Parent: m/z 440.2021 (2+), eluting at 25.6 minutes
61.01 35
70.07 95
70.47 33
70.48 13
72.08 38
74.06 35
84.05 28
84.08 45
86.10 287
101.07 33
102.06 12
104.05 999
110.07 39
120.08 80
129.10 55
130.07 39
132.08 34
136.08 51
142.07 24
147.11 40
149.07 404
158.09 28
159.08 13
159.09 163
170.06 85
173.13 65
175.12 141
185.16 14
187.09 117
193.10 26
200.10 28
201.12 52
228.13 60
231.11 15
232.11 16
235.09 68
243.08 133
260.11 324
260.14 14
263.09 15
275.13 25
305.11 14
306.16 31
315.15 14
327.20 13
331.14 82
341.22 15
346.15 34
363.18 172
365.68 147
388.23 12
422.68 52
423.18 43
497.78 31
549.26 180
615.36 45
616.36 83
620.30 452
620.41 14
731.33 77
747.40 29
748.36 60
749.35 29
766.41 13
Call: MQAWGMR
Estimated confidence: firm
Modifications: none
Formula: C37H58N12O9S2
Calculated monoisotopic mass: 878.3891 Da
Mass error: +0.6 ppm
Intensity explained: 55%
Cleavages seen: 6 of 6
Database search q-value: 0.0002
Protein: D-3-phosphoglycerate dehydrogenase (PSYICH_LOCUS5887, A0A9P0CTQ6)
Location: 161-167
Species: Psylliodes chrysocephalus
Precursor neutral mass: 878.390 Da
Residues the ladder does not order: none
Identified fragments: M immonium at 104.05, y5 at 620.30, b2 at 260.11, y4 at 549.26, y3 at 363.18, W immonium at 159.09, y1 at 175.12, b2-NH3 at 243.08, b3 at 331.14, y6-NH3 at 731.33, y6 at 748.36, y3-NH3 at 346.15, Q immonium at 101.07, y2 at 306.16, y1-NH3 at 158.09, internal QA at 200.10, Q-NH3 immonium at 84.05, y4 2+ at 275.13, a2 at 232.11, internal AWG at 315.15

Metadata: Sampled organism(s): Psylliodes chrysocephalus. The study asks whether the microRNA pathway regulates obligatory summer dormancy (aestivation) in the cabbage stem flea beetle. Female adults fed dsRNA against Dicer-1 and Drosha, or control dsRNA against GFP, were sampled before aestivation (5 days) and during aestivation (15 days), with controls also at 30 days. Whole-body proteomes were compared by label-free quantification. Recorded for this sample: material: whole body, adult females (pool of 4). Digestion of the proteins employed trypsin. Instrument used: Q Exactive. Fragmentation used: HCD.